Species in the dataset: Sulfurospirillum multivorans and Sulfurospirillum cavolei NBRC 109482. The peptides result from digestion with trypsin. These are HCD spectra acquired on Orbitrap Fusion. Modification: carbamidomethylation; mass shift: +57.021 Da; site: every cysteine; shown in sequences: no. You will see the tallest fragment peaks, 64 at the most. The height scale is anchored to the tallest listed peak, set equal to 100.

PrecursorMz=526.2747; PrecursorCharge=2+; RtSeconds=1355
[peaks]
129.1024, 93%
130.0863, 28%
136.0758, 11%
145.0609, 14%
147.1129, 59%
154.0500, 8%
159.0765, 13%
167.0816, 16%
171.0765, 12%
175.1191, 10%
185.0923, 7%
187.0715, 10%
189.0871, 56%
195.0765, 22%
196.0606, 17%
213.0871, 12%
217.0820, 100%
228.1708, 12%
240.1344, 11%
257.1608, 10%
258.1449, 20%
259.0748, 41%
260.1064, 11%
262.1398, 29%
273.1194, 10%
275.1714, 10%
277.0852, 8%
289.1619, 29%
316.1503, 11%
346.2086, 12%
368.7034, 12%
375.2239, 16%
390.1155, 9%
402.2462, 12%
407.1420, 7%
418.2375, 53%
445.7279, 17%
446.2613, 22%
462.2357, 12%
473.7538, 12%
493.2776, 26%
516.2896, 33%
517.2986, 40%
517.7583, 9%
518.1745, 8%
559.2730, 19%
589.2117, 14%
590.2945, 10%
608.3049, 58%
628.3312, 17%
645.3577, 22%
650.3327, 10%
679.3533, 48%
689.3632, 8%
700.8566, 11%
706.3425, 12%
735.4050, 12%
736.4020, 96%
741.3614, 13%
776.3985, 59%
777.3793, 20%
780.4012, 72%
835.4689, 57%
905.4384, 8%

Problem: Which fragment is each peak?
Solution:
| m/z | ion |
|---|---|
| 147.1129 | y1 |
| 275.1714 | y2 |
| 346.2086 | y3 |
| 493.2776 | y4 |
| 608.3049 | y5 |
| 736.4020 | y6 |
| 368.7034 | y6++ |
| 835.4689 | y7 |
| 418.2375 | y7++ |
| 217.0820 | b2 |
| 316.1503 | b3 |
| 559.2730 | b5 |
| 706.3425 | b6 |
| 777.3793 | b7 |
| 905.4384 | b8 |
| 129.1024 | y1-H2O |
| 130.0863 | y1-NH3 |
| 257.1608 | y2-H2O |
| 258.1449 | y2-NH3 |
| 590.2945 | y5-H2O |
| 473.7538 | y8-H2O++ |
| 189.0871 | a2 |
| 517.7583 | precursor-NH3++ |
| 228.1708 | VK internal |
| 462.2357 | KDFA internal |

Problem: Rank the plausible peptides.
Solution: {"SEVKDFAQK": 0.99}

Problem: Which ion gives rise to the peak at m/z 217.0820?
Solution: You are looking at b2 at m/z 217.0820, which corresponds to the first 2 residues (SE), charge 1+.

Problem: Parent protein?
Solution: Putative nickel-responsive regulator (nikR, A0AA86DZP7, Sulfurospirillum multivorans), residues 109 to 117.

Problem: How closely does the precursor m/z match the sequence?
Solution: +0.3 ppm, based on a calculated m/z of 526.2746.